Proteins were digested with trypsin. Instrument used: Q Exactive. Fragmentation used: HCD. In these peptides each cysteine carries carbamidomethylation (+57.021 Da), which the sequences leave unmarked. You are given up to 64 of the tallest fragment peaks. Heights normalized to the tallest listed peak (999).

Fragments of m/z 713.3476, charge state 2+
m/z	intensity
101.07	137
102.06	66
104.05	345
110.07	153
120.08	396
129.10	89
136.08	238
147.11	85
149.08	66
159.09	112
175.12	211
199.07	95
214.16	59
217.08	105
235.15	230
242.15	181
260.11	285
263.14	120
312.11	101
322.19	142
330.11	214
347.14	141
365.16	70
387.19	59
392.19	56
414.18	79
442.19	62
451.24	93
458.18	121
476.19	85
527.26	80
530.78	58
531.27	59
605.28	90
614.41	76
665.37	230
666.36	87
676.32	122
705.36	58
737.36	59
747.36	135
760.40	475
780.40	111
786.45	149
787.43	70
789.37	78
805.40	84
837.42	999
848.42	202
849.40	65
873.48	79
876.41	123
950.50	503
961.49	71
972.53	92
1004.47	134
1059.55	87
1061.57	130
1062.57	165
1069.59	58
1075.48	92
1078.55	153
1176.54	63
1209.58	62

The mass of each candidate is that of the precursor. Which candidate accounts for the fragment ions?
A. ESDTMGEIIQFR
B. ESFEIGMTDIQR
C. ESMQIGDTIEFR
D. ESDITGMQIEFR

Final answer: C, ESMQIGDTIEFR. Matching b and y ions: 4 for A, 3 for B, 10 for C and 5 for D.

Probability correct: 0.99
Annotation: 101.07 is Q immonium, 102.06 is a1, 104.05 is M immonium, 120.08 is F immonium, 175.12 is y1, 199.07 is b2-18, 214.16 is int. QI-28, 217.08 is b2, 242.15 is int. QI, 260.11 is int. MQ, 322.19 is y2, 330.11 is b3-18, 347.14 is int. SMQ, 387.19 is int. IGDT, 451.24 is y3, 458.18 is b4-18, 476.19 is b4, 530.78 is y9-18(2+), 531.27 is y9-17(2+), 665.37 is y5, 780.40 is y6, 837.42 is y7, 950.50 is y8, 1078.55 is y9